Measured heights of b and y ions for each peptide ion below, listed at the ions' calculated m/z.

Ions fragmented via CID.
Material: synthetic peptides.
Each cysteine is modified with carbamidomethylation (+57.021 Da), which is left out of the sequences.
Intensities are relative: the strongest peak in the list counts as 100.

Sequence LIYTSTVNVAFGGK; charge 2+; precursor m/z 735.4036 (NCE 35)
mz:622.320, relInt:100, label:y12^2
mz:1243.632, relInt:70, label:y12
mz:692.373, relInt:70, label:y7
mz:979.521, relInt:58, label:y10
mz:1080.568, relInt:47, label:y11
mz:892.477, relInt:46, label:b8
mz:892.489, relInt:46, label:y9
mz:791.441, relInt:40, label:y8
mz:479.261, relInt:31, label:y5
mz:408.224, relInt:29, label:y4
mz:1062.583, relInt:23, label:b10
mz:1209.651, relInt:22, label:b11
mz:491.286, relInt:21, label:b4
mz:578.318, relInt:18, label:b5
mz:578.330, relInt:18, label:y6
mz:991.546, relInt:17, label:b9
mz:778.435, relInt:16, label:b7
mz:261.156, relInt:15, label:y3
mz:679.366, relInt:14, label:b6
mz:390.239, relInt:13, label:b3
mz:1323.694, relInt:11, label:b13
mz:227.175, relInt:10, label:b2
mz:678.862, relInt:6, label:y13^2
mz:1266.673, relInt:4, label:b12
mz:490.264, relInt:3, label:y10^2
mz:346.690, relInt:1, label:y7^2
mz:396.224, relInt:1, label:y8^2
mz:540.788, relInt:1, label:y11^2
mz:1356.716, relInt:1, label:y13

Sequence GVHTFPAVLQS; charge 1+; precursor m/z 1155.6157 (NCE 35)
mz:1050.573, relInt:100, label:b10
mz:922.515, relInt:71, label:b9
mz:809.430, relInt:61, label:b8
mz:614.351, relInt:46, label:y6
mz:999.526, relInt:35, label:y9
mz:761.419, relInt:20, label:y7
mz:542.272, relInt:18, label:b5
mz:710.362, relInt:10, label:b7
mz:862.467, relInt:4, label:y8
mz:639.325, relInt:2, label:b6
mz:395.204, relInt:2, label:b4
mz:1098.594, relInt:1, label:y10
mz:446.261, relInt:1, label:y4
mz:347.193, relInt:1, label:y3
mz:517.298, relInt:1, label:y5

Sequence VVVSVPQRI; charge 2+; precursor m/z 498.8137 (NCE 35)
mz:513.314, relInt:100, label:y4
mz:798.483, relInt:32, label:y7
mz:484.313, relInt:29, label:b5
mz:699.415, relInt:25, label:y6
mz:399.745, relInt:18, label:y7^2
mz:199.144, relInt:15, label:b2
mz:298.213, relInt:9, label:b3
mz:612.383, relInt:8, label:y5
mz:385.245, relInt:8, label:b4
mz:433.266, relInt:5, label:b8^2
mz:288.203, relInt:2, label:y2
mz:306.695, relInt:1, label:y5^2
mz:449.279, relInt:1, label:y8^2
mz:416.262, relInt:1, label:y3
mz:709.424, relInt:1, label:b7
mz:865.525, relInt:1, label:b8
mz:897.552, relInt:1, label:y8
mz:257.161, relInt:1, label:y4^2
mz:581.366, relInt:1, label:b6
mz:350.211, relInt:1, label:y6^2

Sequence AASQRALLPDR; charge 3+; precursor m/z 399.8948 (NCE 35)
mz:528.301, relInt:100, label:y9^2
mz:387.199, relInt:92, label:y3
mz:500.283, relInt:25, label:y4
mz:349.701, relInt:23, label:b7^2
mz:194.103, relInt:20, label:y3^2
mz:406.243, relInt:11, label:b8^2
mz:563.820, relInt:10, label:y10^2
mz:698.394, relInt:9, label:b7
mz:143.081, relInt:9, label:b2
mz:250.645, relInt:8, label:y4^2
mz:484.785, relInt:7, label:y8^2
mz:811.478, relInt:5, label:b8
mz:293.159, relInt:4, label:b6^2
mz:175.119, relInt:4, label:y1
mz:514.273, relInt:4, label:b5
mz:613.367, relInt:3, label:y5
mz:585.310, relInt:3, label:b6
mz:420.756, relInt:3, label:y7^2
mz:290.146, relInt:3, label:y2
mz:230.114, relInt:1, label:b3
mz:454.769, relInt:1, label:b9^2
mz:257.640, relInt:1, label:b5^2
mz:684.404, relInt:1, label:y6
mz:307.187, relInt:1, label:y5^2
mz:358.172, relInt:1, label:b4

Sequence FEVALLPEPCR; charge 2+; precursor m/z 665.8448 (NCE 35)
mz:658.298, relInt:100, label:y5
mz:771.382, relInt:28, label:y6
mz:560.308, relInt:22, label:b5
mz:673.392, relInt:13, label:b6
mz:884.466, relInt:12, label:y7
mz:447.224, relInt:8, label:b4
mz:561.245, relInt:8, label:y4
mz:432.202, relInt:7, label:y3
mz:996.540, relInt:6, label:b9
mz:376.187, relInt:6, label:b3
mz:1183.614, relInt:6, label:y10
mz:955.503, relInt:6, label:y8
mz:277.118, relInt:5, label:b2
mz:899.487, relInt:4, label:b8
mz:335.150, relInt:4, label:y2
mz:1054.571, relInt:4, label:y9
mz:527.789, relInt:2, label:y9^2
mz:770.445, relInt:2, label:b7
mz:1156.571, relInt:1, label:b10
mz:592.311, relInt:1, label:y10^2
mz:329.652, relInt:1, label:y5^2
mz:386.195, relInt:1, label:y6^2
mz:478.255, relInt:1, label:y8^2
mz:442.737, relInt:1, label:y7^2

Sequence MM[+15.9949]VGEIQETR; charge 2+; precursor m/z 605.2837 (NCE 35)
mz:931.484, relInt:100, label:y8
mz:832.416, relInt:68, label:y7
mz:279.083, relInt:28, label:b2
mz:646.352, relInt:22, label:y5
mz:533.268, relInt:22, label:y4
mz:378.152, relInt:22, label:b3
mz:564.216, relInt:13, label:b5
mz:539.763, relInt:13, label:y9^2
mz:405.209, relInt:11, label:y3
mz:934.401, relInt:9, label:b8
mz:276.167, relInt:9, label:y2
mz:775.394, relInt:9, label:y6
mz:677.300, relInt:8, label:b6
mz:805.358, relInt:6, label:b7
mz:1078.520, relInt:4, label:y9
mz:435.173, relInt:3, label:b4
mz:466.246, relInt:2, label:y8^2
mz:1035.448, relInt:2, label:b9
mz:388.201, relInt:1, label:y6^2
mz:175.119, relInt:1, label:y1

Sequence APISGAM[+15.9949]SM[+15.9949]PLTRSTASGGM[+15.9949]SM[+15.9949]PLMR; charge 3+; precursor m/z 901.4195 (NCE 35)
mz:1211.039, relInt:100, label:y23^2
mz:846.408, relInt:55, label:b17^2
mz:802.892, relInt:50, label:b16^2
mz:1167.523, relInt:45, label:y22^2
mz:874.919, relInt:45, label:b18^2
mz:1029.976, relInt:45, label:y19^2
mz:1103.493, relInt:41, label:y20^2
mz:954.421, relInt:39, label:y8
mz:912.942, relInt:35, label:y17^2
mz:807.873, relInt:33, label:y15^2
mz:1098.474, relInt:33, label:y10
mz:1169.511, relInt:33, label:y11
mz:1264.570, relInt:31, label:b25^2
mz:757.350, relInt:31, label:y14^2
mz:1011.442, relInt:30, label:y9
mz:767.374, relInt:28, label:b15^2
mz:497.272, relInt:23, label:b6
mz:864.416, relInt:23, label:y16^2
mz:369.213, relInt:21, label:b4
mz:878.375, relInt:19, label:b9
mz:1139.012, relInt:17, label:y21^2
mz:679.299, relInt:16, label:y13^2
mz:644.307, relInt:14, label:b7
mz:731.339, relInt:14, label:b8
mz:673.334, relInt:13, label:b13^2
mz:986.460, relInt:12, label:y18^2
mz:516.296, relInt:12, label:y4
mz:549.741, relInt:11, label:y10^2
mz:1088.511, relInt:10, label:b11
mz:750.364, relInt:10, label:y6
mz:1093.981, relInt:9, label:b22^2
mz:449.203, relInt:8, label:y7^2
mz:663.332, relInt:8, label:y5
mz:1270.559, relInt:8, label:y12
mz:1316.107, relInt:8, label:y25^2
mz:1199.049, relInt:7, label:b24^2
mz:426.235, relInt:6, label:b5
mz:1020.463, relInt:5, label:b21^2
mz:1189.559, relInt:5, label:b12
mz:1142.507, relInt:5, label:b23^2
mz:585.259, relInt:5, label:y11^2
mz:1357.591, relInt:4, label:y13
mz:282.181, relInt:4, label:b3
mz:1345.660, relInt:3, label:b13
mz:1533.740, relInt:3, label:b15
mz:975.427, relInt:3, label:b10
mz:332.169, relInt:2, label:y5^2
mz:1805.852, relInt:2, label:b19
mz:1432.692, relInt:2, label:b14
mz:1604.777, relInt:2, label:b16
mz:506.225, relInt:2, label:y9^2
mz:1727.824, relInt:1, label:y16
mz:1691.809, relInt:1, label:b17
mz:1513.692, relInt:1, label:y14
mz:419.243, relInt:1, label:y3
mz:375.685, relInt:1, label:y6^2

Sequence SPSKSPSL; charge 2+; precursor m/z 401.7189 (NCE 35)
mz:358.203, relInt:100, label:y7^2
mz:618.346, relInt:74, label:y6
mz:185.092, relInt:43, label:b2
mz:671.336, relInt:19, label:b7
mz:336.172, relInt:13, label:b7^2
mz:531.314, relInt:8, label:y5
mz:132.102, relInt:8, label:y1
mz:316.187, relInt:8, label:y3
mz:487.251, relInt:6, label:b5
mz:219.134, relInt:5, label:y2
mz:715.398, relInt:4, label:y7
mz:309.676, relInt:3, label:y6^2
mz:584.304, relInt:3, label:b6
mz:272.124, relInt:3, label:b3
mz:292.656, relInt:2, label:b6^2
mz:244.129, relInt:1, label:b5^2
mz:403.219, relInt:1, label:y4
mz:266.160, relInt:1, label:y5^2

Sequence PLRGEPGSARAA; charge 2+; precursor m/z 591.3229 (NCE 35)
mz:629.337, relInt:100, label:y7
mz:553.309, relInt:73, label:b5
mz:511.281, relInt:72, label:b10^2
mz:546.799, relInt:63, label:b11^2
mz:815.401, relInt:28, label:y9
mz:542.797, relInt:19, label:y11^2
mz:486.254, relInt:16, label:y10^2
mz:367.245, relInt:11, label:b3
mz:532.284, relInt:8, label:y6
mz:865.453, relInt:8, label:b9
mz:424.267, relInt:8, label:b4
mz:475.262, relInt:7, label:y5
mz:707.383, relInt:7, label:b7
mz:433.230, relInt:6, label:b9^2
mz:794.416, relInt:5, label:b8
mz:397.711, relInt:5, label:b8^2
mz:758.379, relInt:5, label:y8
mz:408.204, relInt:4, label:y9^2
mz:388.230, relInt:3, label:y4
mz:317.193, relInt:3, label:y3
mz:211.144, relInt:3, label:b2
mz:354.195, relInt:2, label:b7^2
mz:650.362, relInt:2, label:b6
mz:315.172, relInt:2, label:y7^2
mz:1021.554, relInt:1, label:b10
mz:971.502, relInt:1, label:y10
mz:1084.586, relInt:1, label:y11